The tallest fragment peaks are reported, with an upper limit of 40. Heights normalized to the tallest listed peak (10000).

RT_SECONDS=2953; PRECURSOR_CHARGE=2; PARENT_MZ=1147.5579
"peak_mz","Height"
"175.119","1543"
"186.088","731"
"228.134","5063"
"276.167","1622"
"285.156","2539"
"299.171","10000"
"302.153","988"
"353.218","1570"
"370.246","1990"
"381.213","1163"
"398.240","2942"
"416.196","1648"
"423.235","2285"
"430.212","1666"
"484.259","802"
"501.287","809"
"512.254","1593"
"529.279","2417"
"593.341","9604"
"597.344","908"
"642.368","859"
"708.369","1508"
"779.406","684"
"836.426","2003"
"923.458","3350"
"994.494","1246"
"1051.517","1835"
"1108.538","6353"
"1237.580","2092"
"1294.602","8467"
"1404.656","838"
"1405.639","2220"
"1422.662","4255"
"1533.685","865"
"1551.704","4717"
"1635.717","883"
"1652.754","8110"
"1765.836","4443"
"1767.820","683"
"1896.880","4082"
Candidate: LNAVMLTEQGEGGASGADGLFTR (high, 99%)
Modified residues: none; Calculated monoisotopic mass: 2293.1009 Da; Bonds covered: 20 of 22; Protein's organism: Myxococcus xanthus; Residues whose order the peaks leave open: L1-N2, G19-L20
Interpreted peaks: y1 at 175.119; y2 at 276.167; y3 at 423.235; y5 at 593.341; y6 at 708.369; y7 at 779.406; y8 at 836.426; y9 at 923.458; y10 at 994.494; y11 at 1051.517; y12 at 1108.538; y13 at 1237.580; y14 at 1294.602; y15 at 1422.662; y16 at 1551.704; y17 at 1652.754; y18 at 1765.836; y19 at 1896.880; b2 at 228.134; b3 at 299.171; b4 at 398.240; b5 at 529.279; b6 at 642.368; y15-18 at 1404.656; y15-17 at 1405.639; y16-18 at 1533.685; y17-17 at 1635.717; b4-17 at 381.213; b5-17 at 512.254; a4 at 370.246; a5 at 501.287; internal NA at 186.088; internal NAV at 285.156; internal AVM at 302.153; internal NAVM at 416.196

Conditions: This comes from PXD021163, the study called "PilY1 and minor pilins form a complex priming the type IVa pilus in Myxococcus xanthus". Species of origin: Myxococcus xanthus DK 1622. Experimental condition: strain: DK1622 derivative. Proteolytic enzyme: trypsin. The mass spectrometer used for acquisition was Q Exactive.